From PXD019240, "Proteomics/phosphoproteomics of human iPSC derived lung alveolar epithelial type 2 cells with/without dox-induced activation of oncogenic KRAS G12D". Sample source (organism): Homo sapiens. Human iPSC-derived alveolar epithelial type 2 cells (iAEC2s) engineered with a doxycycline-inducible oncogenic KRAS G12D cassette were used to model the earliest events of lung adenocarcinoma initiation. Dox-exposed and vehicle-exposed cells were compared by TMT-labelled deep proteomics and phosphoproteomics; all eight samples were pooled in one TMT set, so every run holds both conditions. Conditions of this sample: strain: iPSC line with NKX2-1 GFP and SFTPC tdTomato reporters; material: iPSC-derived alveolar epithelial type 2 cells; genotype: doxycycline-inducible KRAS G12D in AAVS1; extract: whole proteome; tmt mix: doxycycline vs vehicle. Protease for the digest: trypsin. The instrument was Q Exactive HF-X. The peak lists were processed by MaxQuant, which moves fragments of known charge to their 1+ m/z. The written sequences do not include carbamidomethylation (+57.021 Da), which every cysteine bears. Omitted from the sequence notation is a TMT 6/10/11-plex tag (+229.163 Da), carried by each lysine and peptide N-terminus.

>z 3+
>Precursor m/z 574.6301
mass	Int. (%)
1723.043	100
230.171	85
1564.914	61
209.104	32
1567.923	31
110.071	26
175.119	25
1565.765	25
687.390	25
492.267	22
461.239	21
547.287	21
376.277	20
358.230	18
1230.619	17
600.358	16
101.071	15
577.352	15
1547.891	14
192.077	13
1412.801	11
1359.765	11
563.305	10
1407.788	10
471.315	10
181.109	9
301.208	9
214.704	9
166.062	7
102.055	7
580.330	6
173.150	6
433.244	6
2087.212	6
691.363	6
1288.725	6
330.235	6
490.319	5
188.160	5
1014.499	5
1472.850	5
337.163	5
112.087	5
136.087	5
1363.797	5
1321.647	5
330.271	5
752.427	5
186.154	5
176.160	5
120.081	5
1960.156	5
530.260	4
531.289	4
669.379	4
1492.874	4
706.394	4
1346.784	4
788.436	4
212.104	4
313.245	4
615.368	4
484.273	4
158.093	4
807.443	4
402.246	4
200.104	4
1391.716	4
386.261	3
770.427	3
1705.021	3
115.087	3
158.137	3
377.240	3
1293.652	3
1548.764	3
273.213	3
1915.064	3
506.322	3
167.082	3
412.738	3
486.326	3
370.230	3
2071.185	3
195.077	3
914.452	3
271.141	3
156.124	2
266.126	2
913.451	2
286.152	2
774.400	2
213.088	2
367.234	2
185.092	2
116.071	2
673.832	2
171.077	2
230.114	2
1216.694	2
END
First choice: FDAQTGADREVQR 0.90
Mods: only the fixed ones
Molecular formula: C69[13C]4H117N22[15N]O25
Error: -0.6 ppm
Cleavages seen: 8 of 12
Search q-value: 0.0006
Explained peaks: y1 at 175.119, y3 at 402.246, y4 at 531.289, y5 at 687.390, y11 at 1230.619, b1 at 377.240, b2 at 492.267, b3 at 563.305, b4 at 691.363, y1-NH3 at 158.093, y2-NH3 at 286.152, y5-H2O at 669.379, y8-NH3 at 913.451, y9-NH3 at 1014.499, imm(Q) at 101.071, imm(E) at 102.055, imm(R-NH3) at 112.087, imm(F) at 120.081, cleaved tag at 230.171, y8-NH3 13C at 914.452